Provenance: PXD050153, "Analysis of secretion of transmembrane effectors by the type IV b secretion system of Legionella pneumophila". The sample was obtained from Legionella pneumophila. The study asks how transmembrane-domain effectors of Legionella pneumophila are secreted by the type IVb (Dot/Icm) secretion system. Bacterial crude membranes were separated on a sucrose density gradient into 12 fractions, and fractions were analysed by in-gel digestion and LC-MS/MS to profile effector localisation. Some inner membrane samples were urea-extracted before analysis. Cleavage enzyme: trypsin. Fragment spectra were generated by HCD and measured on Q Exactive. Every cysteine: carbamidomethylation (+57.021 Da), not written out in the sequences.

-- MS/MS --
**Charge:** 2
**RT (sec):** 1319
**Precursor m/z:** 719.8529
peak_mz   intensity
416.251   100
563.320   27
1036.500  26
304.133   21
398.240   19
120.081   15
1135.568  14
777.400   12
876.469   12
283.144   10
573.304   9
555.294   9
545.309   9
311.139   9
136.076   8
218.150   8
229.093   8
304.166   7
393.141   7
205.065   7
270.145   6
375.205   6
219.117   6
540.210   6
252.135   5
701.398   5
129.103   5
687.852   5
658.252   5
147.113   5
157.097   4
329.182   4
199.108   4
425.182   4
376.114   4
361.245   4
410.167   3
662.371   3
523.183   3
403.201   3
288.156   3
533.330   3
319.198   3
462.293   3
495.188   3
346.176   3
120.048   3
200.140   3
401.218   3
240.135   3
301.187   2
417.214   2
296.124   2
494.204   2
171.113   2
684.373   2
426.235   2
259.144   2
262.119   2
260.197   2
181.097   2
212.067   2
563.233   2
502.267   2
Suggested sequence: VGM(+15.99)VCVDEATTLK
Reliability: near certain
Next best: nothing close
Modifications: oxidation on M3; Chemical formula: C59H103N15O22S2; Mass error: +4.8 ppm; Cleavages seen: 11 of 12; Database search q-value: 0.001; Protein: Large ribosomal subunit protein uL22 (rplV, Q5ZYN8); Location: 72-84; Organism: Legionella pneumophila; Measured neutral mass: 1437.691 Da; Order taken from the database: V1-G2
Identified fragments:
129.103  a2
147.113  y1
157.097  b2
240.135  b3-CH4SO
260.197  y2
304.133  b3
361.245  y3
375.205  a4
403.201  b4
462.293  y4
533.330  y5
563.233  b5
662.371  y6
687.852  parent-CH4SO++
777.400  y7
876.469  y8
1036.500  y9
1135.568  y10